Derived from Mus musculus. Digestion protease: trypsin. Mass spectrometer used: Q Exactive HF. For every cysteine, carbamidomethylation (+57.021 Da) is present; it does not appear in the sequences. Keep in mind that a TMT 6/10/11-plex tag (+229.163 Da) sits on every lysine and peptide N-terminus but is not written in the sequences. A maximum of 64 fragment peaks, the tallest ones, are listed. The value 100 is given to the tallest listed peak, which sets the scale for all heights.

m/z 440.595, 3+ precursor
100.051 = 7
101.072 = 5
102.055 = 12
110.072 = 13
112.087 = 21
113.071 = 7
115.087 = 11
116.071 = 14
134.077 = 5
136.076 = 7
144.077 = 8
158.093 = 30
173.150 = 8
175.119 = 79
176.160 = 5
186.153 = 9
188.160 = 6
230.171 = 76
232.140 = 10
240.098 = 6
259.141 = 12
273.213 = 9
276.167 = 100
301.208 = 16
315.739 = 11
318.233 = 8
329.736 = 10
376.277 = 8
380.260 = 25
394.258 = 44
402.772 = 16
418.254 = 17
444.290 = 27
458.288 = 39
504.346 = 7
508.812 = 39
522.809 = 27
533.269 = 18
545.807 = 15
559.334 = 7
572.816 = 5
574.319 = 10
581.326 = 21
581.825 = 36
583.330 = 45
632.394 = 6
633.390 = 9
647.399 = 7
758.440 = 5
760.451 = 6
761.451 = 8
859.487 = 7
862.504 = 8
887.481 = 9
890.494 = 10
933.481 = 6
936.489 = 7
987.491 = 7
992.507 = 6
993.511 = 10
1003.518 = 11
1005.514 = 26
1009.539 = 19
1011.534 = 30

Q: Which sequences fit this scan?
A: AKEQETR
Assignment confidence: 99%
Alternatives: n/a

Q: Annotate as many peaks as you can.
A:
y1	175.119
y2	276.167
y4	533.269
b1	301.208
b2^2	329.736
b3^2	394.258
b4^2	458.288
b5^2	522.809
y1-NH3	158.093
y2-NH3	259.141
a1	273.213
imm Q	101.072
imm E	102.055
imm R-NH3	112.087
tag ion	230.171

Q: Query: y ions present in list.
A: y1, y2 and y4.

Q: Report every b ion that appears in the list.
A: b1, b2, b3, b4 and b5.

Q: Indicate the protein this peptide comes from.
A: Titin (Ttn, A2ASS6), residues 531 to 537.

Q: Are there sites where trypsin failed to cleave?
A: No cut occurred after K2, so the count is 1.